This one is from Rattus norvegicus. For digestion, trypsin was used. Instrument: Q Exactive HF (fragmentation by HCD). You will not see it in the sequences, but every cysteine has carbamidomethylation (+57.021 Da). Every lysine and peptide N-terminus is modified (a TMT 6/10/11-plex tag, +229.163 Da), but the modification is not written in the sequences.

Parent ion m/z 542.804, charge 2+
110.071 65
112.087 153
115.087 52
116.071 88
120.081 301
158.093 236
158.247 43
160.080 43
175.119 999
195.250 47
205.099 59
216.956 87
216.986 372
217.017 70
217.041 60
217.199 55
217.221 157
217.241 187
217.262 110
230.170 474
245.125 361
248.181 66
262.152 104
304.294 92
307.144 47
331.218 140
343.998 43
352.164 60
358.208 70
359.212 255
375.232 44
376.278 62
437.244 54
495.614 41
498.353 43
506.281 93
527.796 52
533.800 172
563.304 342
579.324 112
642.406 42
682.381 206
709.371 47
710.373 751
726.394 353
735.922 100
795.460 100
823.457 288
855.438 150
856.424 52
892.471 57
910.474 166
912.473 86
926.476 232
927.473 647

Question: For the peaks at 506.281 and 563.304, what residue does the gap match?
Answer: Subtraction gives 57.023, which matches the residue mass of glycine (G) (57.021).

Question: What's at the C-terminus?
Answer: R = arginine.

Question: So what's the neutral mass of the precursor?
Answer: Neutral mass = 2 × (m/z − 1.00728) = 1083.593 Da.

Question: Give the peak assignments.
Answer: 112.087 -> R-NH3 immonium, 120.081 -> F immonium, 158.093 -> y1-NH3, 175.119 -> y1, 205.099 -> internal FG, 230.170 -> tag ion, 245.125 -> y2-NH3, 262.152 -> y2, 331.218 -> a1, 352.164 -> internal FGF, 358.208 -> y3-NH3, 359.212 -> b1, 375.232 -> y3, 506.281 -> b2, 533.800 -> p-H2O++, 563.304 -> b3, 579.324 -> y5, 682.381 -> a4, 709.371 -> y6-NH3, 710.373 -> b4, 726.394 -> y6, 795.460 -> a5, 823.457 -> b5, 892.471 -> b6-H2O

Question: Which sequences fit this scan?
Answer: EFGFLSR (confidence 99%)